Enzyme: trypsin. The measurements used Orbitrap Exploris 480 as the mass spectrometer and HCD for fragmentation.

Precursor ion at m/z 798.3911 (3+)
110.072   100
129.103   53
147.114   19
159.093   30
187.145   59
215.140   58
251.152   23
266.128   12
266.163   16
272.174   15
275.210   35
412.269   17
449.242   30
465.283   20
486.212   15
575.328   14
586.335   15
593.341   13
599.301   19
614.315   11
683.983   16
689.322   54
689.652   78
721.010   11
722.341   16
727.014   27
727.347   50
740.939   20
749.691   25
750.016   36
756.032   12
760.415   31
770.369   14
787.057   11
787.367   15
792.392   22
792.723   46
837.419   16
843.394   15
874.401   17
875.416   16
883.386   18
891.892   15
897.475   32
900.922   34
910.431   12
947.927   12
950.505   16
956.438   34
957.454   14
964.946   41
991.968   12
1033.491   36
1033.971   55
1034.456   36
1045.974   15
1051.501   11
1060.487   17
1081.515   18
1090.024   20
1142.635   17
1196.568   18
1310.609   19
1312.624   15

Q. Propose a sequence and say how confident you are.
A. TLLHQDELMDNWHNAYHKK
Certainty: 99%

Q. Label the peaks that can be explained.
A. immonium H at 110.072 | y16+++ M+1 at 689.652 | a2 at 187.145 | b2 at 215.140 | y16+++ at 689.322 | y1-H2O at 129.103 | y17+++ M+1 at 727.347 | parent-NH3+++ at 792.723 | y15++ at 964.946 | y16++ at 1033.491 | y2 at 275.210 | y15-NH3++ at 956.438 | y14++ at 900.922 | y7 at 897.475 | y6 at 760.415 | y7++ at 449.242 | immonium W at 159.093 | y17+++ at 727.014 | LH internal at 251.152 | parent-H2O+++ at 792.392 | y17++ at 1090.024 | b4 at 465.283 | y1 at 147.114 | y9++ at 599.301 | b11 at 1310.609 | b10 at 1196.568 | y17-NH3++ at 1081.515 | y3 at 412.269 | b14++ at 874.401 | HK internal at 266.163 | y11++ at 722.341 | b8 at 950.505 | b7 at 837.419 | y14-H2O++ at 891.892 | y13++ at 843.394 | y10 at 1312.624 | HNAY internal at 486.212 | y4 at 575.328 | y12-NH3++ at 770.369 | b5 at 593.341 | HQ internal at 266.128